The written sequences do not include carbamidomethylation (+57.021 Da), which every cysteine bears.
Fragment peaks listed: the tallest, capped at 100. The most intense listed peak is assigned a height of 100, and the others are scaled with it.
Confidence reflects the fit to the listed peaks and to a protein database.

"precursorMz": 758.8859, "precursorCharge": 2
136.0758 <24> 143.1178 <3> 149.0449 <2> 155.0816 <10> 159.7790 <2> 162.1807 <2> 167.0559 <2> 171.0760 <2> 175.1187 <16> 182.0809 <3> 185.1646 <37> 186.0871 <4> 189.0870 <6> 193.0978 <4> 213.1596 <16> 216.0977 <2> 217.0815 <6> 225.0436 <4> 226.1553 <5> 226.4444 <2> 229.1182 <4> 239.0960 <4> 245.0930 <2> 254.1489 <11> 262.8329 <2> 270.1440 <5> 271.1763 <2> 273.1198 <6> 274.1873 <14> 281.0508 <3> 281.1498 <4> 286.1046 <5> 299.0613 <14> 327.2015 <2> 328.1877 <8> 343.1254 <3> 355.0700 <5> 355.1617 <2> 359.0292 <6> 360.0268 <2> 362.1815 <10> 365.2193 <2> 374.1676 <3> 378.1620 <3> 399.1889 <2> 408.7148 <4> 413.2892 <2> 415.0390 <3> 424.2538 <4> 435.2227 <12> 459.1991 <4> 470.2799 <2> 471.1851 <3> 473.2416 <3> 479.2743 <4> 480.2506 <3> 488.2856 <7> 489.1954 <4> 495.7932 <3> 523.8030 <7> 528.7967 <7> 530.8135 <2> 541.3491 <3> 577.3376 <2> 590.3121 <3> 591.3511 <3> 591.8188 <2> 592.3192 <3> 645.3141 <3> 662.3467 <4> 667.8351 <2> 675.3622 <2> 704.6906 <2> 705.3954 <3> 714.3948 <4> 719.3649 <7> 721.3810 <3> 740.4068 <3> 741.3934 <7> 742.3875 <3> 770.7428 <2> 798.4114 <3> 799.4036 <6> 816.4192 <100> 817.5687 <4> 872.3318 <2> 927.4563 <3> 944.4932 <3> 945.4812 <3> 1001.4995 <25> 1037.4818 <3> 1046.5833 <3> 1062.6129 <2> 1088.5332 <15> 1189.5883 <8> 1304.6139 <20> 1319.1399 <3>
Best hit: VIN[Deamidated]TSGQPGSTAEVR (0.99)
Calculated monoisotopic mass: 1515.7529 Da; Explained intensity: 53%; Bonds covered: 9 of 14; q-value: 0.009; Order not fixed by the main ion series: V1-I2, G6-Q7, S10-E13
Peak annotations:
mz,ion
155.0816,PG internal
171.0760,TS-H2O internal
175.1187,y_1
185.1646,a_2
186.0871,GQ internal
189.0870,TS internal
213.1596,b_2
217.0815,N[Deamidated]T internal
229.1182,IN[Deamidated] internal
273.1198,SGQ internal
274.1873,y_2
328.1877,b_3
374.1676,TSGQ internal
408.7148,y_8²⁺
645.3141,y_6-NH3
662.3467,y_6
719.3649,y_7
799.4036,y_8-NH3
816.4192,y_8
927.4563,y_9-NH3
1001.4995,y_10
1088.5332,y_11
1189.5883,y_12
1304.6139,y_13

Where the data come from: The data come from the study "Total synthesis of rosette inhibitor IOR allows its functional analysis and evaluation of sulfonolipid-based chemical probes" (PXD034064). The peptides come from proteins digested with trypsin.